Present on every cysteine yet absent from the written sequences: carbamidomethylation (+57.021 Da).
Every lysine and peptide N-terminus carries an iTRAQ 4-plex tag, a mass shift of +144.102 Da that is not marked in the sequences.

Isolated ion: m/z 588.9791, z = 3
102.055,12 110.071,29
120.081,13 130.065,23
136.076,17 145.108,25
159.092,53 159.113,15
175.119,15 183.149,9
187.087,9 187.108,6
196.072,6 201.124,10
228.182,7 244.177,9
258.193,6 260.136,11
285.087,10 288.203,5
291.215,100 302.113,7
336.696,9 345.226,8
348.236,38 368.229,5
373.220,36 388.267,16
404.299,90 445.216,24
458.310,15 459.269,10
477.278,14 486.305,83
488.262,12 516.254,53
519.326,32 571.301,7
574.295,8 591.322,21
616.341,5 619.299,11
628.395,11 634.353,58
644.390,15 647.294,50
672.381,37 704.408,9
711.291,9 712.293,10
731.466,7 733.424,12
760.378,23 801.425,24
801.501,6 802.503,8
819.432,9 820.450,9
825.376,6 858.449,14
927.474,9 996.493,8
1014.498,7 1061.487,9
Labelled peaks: 102.055 -> E immonium, 145.108 -> cleaved tag, 159.092 -> W immonium, 159.113 -> internal SV-28, 187.108 -> internal SV, 244.177 -> b1, 291.215 -> y1, 345.226 -> a2, 373.220 -> b2, 404.299 -> y2, 458.310 -> a3, 486.305 -> b3, 519.326 -> y3, 616.341 -> y4-18, 634.353 -> y4, 644.390 -> a4, 672.381 -> b4, 733.424 -> y5, 801.425 -> b5, 820.450 -> y6, 858.449 -> b6, 927.474 -> b7-18, 1014.498 -> b8-18
Plausible peptides:
1) VELWEGSSVDDIK - secure
Mods: only the fixed ones
Molecular formula: C73[13C]6H125N17[15N]2O26
Calculated mass: 1763.9185 Da
Cleavages seen: 12 of 12
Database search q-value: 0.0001
Observed mass: 1763.915 Da
Cleavage: one end was not made by the enzyme
Residues the ladder does not order: none

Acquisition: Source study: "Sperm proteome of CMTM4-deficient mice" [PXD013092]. Species sampled: Mus musculus. Conditions of this sample: material: sperm; itraq mix: Cmtm4 knockout and wild type. The peptides result from digestion with trypsin. Source instrument: Q Exactive.